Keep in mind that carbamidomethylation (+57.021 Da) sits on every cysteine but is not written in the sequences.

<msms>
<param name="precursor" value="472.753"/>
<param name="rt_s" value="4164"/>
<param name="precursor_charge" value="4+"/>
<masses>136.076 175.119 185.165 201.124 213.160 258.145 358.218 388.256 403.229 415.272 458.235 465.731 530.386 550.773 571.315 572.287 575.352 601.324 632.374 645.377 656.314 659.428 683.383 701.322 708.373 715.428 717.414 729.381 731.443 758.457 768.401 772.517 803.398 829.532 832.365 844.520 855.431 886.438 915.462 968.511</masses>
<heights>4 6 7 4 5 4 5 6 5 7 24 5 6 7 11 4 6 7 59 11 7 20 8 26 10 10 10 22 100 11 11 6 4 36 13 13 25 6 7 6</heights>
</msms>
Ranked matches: {"IGHHGVQWQGADTLIQK": "very likely"}
PTMs: none
Formula: C84H130N26O24
Organism: Toxoplasma gondii
Precursor neutral mass: 1886.983 Da
Marked peaks: [(258.145, "y2-17"), (388.256, "y3"), (458.235, "b8^2"), (550.773, "b10^2"), (601.324, "b6"), (717.414, "y6"), (729.381, "b7"), (915.462, "b8")]

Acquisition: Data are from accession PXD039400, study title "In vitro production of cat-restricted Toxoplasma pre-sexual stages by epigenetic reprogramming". Species listed for the study: Homo sapiens and Toxoplasma gondii RH. Recorded for this sample: strain: RH AP2XII-1 mAID / AP2XI-2 mAID; material: infected human foreskin fibroblast cells; genotype: AP2XII-1 and AP2XI-2 conditional double knockdown (auxin-inducible degron); treatment: indole-3-acetic acid (AP2 depletion); time: 48 h; medium: DMEM with 10% fetal bovine serum. The proteins had been digested by trypsin. What were the spectra measured on? Q Exactive HF.